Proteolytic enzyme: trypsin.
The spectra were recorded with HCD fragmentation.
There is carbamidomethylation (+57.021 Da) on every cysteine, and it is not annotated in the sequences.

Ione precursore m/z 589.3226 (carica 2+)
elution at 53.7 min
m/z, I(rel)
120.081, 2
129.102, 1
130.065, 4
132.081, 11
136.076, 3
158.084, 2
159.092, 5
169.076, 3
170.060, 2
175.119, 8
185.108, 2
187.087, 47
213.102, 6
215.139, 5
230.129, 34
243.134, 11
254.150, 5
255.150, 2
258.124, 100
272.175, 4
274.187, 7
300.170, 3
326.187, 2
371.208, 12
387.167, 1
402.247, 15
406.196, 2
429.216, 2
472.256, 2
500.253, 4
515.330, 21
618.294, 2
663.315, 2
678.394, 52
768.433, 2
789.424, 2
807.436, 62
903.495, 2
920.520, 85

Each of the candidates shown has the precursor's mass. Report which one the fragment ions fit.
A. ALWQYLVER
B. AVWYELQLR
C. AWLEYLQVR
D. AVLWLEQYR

Chosen: C (AWLEYLQVR). Matched b and y ions: 3 for A, 1 for B, 11 for C and 1 for D.

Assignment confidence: high
Peak annotations: 258.124 = b2, 920.520 = y7, 807.436 = y6, 678.394 = y5, 230.129 = a2, 515.330 = y4, 402.247 = y3, 371.208 = b3, 243.134 = internal LE, 175.119 = y1, 274.187 = y2, 215.139 = internal LE-CO, 159.092 = imm(W), 500.253 = b4, 272.175 = internal WL-CO, 136.076 = imm(Y), 300.170 = internal WL, 789.424 = y6-H2O, 663.315 = b5, 406.196 = internal LEY, 472.256 = a4, 429.216 = internal WLE, 903.495 = y7-NH3